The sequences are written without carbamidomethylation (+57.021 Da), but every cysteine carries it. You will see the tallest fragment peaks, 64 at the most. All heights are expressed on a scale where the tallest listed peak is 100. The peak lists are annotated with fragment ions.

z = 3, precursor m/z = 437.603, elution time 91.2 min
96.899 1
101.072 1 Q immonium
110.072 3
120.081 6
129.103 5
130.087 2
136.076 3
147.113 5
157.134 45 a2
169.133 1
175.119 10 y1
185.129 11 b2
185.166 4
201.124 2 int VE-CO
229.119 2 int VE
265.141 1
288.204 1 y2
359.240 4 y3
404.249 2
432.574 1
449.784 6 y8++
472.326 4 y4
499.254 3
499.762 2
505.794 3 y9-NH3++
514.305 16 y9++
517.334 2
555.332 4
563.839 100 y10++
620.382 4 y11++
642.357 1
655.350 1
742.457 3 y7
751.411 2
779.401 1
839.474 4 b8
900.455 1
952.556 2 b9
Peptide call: AIVERAAQLAIR [high]
Share of listed intensity explained: 81%
Bond coverage: 9 of 11
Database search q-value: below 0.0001
Neutral mass: 1309.787 Da
Residues the ladder does not order: A6-Q8

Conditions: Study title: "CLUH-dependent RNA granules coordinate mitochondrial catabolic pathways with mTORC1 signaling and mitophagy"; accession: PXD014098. The sample derives from Mus musculus. Recorded for this sample: material: primary hepatocytes; genotype: liver-specific Cluh knockout. Proteolysis: trypsin. Run on Q Exactive, fragmented with HCD.